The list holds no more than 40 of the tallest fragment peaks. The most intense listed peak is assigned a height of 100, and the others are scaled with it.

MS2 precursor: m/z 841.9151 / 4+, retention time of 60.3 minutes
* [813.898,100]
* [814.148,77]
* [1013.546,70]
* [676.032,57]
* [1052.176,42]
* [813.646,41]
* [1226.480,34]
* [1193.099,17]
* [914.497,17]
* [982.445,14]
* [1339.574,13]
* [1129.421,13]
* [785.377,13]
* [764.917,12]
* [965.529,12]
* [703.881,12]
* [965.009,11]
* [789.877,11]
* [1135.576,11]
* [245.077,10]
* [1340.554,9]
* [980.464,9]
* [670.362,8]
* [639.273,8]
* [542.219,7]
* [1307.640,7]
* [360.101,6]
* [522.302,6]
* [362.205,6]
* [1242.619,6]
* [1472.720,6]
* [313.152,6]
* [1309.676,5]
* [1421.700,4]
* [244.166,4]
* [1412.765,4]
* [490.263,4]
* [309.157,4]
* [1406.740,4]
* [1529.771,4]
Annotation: y3+ +SQK = 362.21; y5+ +GA = 490.26; y10++ = 522.30; y14++ = 764.92; y17++ +GNK = 914.50; y18++ +T = 965.01; y19++ +P = 1013.55; y19+++ = 676.03; y21++ +ED = 1135.58; y22++ +D = 1193.10; y23++ +V = 1242.62; y26++ +NDE = 1421.70; y29+++ +PNT = 1052.18; y30++++ +P = 813.65; b9+ = 980.46; b12+ +DED = 1339.57; DE internal = 245.08; PPN internal = 309.16; PNT internal = 313.15; PNTND internal = 542.22; PPNTND internal = 639.27; y30++++ 13C = 813.90; y30++++ 13C2 = 814.15
Possible peptides:
- LPPNTNDEVDEDPTGNKALWDRGLLNGASQK (90%)
PTMs: none | Chemical formula: C143H226N42O52 | Error: -0.5 ppm | Intensity explained: 76% | Cleavages seen: 13 of 30 | Residues whose order the peaks leave open: P3-T5, N6-E8, E11-D12, G15-K17, A18-D21, R22-N26, G27-A28, S29-K31

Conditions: The sample material stems from Mus musculus. Sample details: material: nuclear extract; extract: GFP-trap immunoprecipitate. Peptides were produced with trypsin as the protease. Instrument: Q Exactive HF-X (fragmentation by HCD).